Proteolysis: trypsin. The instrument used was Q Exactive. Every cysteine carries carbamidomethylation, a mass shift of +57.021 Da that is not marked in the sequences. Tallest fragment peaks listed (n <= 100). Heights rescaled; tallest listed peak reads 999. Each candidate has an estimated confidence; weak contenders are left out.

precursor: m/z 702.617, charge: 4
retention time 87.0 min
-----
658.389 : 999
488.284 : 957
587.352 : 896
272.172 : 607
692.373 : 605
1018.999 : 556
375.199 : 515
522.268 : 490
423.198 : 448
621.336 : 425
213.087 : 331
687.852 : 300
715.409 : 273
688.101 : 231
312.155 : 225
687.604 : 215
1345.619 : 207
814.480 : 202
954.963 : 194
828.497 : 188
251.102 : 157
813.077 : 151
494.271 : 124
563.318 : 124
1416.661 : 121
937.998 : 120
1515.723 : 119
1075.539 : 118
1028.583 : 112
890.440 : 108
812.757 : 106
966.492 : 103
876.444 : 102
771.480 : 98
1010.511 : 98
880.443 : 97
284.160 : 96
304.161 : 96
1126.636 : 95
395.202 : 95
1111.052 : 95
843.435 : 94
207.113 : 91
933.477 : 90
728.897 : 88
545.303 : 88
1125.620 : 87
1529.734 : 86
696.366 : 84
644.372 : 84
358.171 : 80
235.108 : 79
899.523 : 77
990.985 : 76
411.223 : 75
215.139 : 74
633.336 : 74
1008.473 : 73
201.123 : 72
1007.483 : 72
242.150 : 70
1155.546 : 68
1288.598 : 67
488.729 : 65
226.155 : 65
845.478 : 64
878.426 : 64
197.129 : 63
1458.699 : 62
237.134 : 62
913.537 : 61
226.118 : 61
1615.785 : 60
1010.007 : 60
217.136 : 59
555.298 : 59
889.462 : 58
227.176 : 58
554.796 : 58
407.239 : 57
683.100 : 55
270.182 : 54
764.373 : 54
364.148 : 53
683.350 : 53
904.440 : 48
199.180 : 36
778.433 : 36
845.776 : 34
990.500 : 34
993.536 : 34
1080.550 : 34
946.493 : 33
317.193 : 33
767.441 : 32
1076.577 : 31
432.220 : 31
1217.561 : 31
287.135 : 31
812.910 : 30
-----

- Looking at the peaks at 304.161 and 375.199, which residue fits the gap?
  The gap is 71.038, which matches alanine (A), residue mass 71.037.

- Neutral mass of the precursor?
  2806.439 Da, where the mass equals 4 times (m/z − 1.00728).

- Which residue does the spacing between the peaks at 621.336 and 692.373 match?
  Observed 71.037, residue mass 71.037, matched to alanine (A).

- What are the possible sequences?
  DAVHVVAPSGPFDRPSFEAGLAVIAER - 99%

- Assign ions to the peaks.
  y2 = 304.161 | y3 = 375.199 | y4 = 488.284 | y5 = 587.352 | y6 = 658.389 | y7 = 771.480 | y8 = 828.497 | y9 = 899.523 | y10 = 1028.583 | y16²⁺ = 889.462 | y17²⁺ = 937.998 | y18²⁺ = 966.492 | y19²⁺ = 1010.007 | b4 = 423.198 | b5 = 522.268 | b6 = 621.336 | b7 = 692.373 | b9 = 876.444 | b10 = 933.477 | b17²⁺ = 890.440 | b18²⁺ = 954.963 | b19²⁺ = 990.500 | b20²⁺ = 1018.999 | b21²⁺ = 1075.539 | b22²⁺ = 1111.052 | y2-NH3 = 287.135 | y3-NH3 = 358.171 | y16-H2O²⁺ = 880.443 | b16-NH3 = 1615.785 | a4 = 395.202 | a5 = 494.271 | internal-SF-CO = 207.113 | internal-SF = 235.108 | internal-VH = 237.134 | internal-AGL = 242.150 | internal-VVA = 270.182 | internal-SFE = 364.148 | internal-AVHV = 407.239 | y19²⁺ isotope = 1010.511